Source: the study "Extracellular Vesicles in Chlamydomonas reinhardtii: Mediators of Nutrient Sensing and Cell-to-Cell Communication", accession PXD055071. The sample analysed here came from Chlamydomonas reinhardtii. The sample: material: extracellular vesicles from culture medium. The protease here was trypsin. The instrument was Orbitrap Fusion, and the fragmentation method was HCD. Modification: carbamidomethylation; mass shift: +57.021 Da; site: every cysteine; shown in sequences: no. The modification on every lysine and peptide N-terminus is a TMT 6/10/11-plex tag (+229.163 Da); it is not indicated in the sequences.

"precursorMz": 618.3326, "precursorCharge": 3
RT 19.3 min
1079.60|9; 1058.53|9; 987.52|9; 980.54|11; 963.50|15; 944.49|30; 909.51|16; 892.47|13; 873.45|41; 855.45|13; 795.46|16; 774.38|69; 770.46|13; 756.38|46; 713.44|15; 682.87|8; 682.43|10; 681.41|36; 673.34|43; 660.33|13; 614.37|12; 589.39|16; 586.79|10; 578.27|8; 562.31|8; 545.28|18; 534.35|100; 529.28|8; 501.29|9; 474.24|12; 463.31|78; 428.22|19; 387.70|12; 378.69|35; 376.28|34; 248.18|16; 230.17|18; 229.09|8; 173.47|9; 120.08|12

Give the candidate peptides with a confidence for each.
1. EDAQTVANNFASK (confidence 99%)

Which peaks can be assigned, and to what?
* 120.08 = imm F
* 229.09 = int. NN
* 230.17 = whole tag
* 376.28 = y1
* 463.31 = y2
* 474.24 = b2
* 534.35 = y3
* 545.28 = b3
* 673.34 = b4
* 681.41 = y4
* 756.38 = b5-H2O
* 774.38 = b5
* 795.46 = y5
* 855.45 = b6-H2O
* 873.45 = b6
* 892.47 = y6-NH3
* 909.51 = y6
* 944.49 = b7
* 963.50 = y7-NH3
* 980.54 = y7
* 1058.53 = b8
* 1079.60 = y8

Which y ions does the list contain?
y1, y2, y3, y4, y5, y6, y7 and y8.

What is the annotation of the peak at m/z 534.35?
m/z 534.35, ion y3, the last 3 residues (ASK), charge 1+.

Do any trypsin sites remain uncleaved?
No.

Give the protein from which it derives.
Pherophorin domain-containing protein (CHLRE_06g254100v5, A0A2K3DM66), residues 385 to 397; it is shared, with other genes numbering 2.